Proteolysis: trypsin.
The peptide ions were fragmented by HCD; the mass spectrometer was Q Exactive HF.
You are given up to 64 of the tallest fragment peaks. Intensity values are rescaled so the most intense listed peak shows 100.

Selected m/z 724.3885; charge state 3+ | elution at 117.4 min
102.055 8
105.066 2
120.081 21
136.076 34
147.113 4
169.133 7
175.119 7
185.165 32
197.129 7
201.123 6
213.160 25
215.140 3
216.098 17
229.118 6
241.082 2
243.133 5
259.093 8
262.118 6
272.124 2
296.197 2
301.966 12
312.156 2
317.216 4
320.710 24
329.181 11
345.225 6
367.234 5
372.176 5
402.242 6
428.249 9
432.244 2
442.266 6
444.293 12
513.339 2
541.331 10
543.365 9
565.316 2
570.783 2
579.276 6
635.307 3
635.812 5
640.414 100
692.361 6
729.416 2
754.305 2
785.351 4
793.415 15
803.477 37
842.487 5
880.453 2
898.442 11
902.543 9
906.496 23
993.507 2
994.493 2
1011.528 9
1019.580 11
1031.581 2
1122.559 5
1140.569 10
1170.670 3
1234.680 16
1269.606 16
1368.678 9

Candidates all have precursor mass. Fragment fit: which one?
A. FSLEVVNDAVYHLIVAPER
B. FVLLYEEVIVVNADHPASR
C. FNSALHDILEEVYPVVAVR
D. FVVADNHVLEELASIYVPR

C, i.e. FNSALHDILEEVYPVVAVR.

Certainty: high, 99%
Marked peaks: 640.414 (y6), 803.477 (y7), 136.076 (immonium Y), 320.710 (y6(2+)), 120.081 (immonium F), 1269.606 (b11), 444.293 (y4), 898.442 (b8), 1140.569 (b10), 1368.678 (b12), 543.365 (y5), 902.543 (y8), 1011.528 (b9), 102.055 (immonium E), 259.093 (int(EE)), 175.119 (y1), 169.133 (int(PV-28)), 197.129 (int(PV)), 229.118 (int(DI)), 402.242 (y7(2+)), 345.225 (y3), 262.118 (b2), 201.123 (int(DI-28)), 372.176 (int(LEE)), 243.133 (int(LE)), 1122.559 (b10-18), 367.234 (int(PVVA)), 785.351 (b7), 215.140 (int(LE-28)), 635.307 (b11(2+)), 570.783 (b10(2+)), 1031.581 (y9), 296.197 (int(PVV)), 241.082 (int(EE-18)), 994.493 (b9-17), 993.507 (b9-18)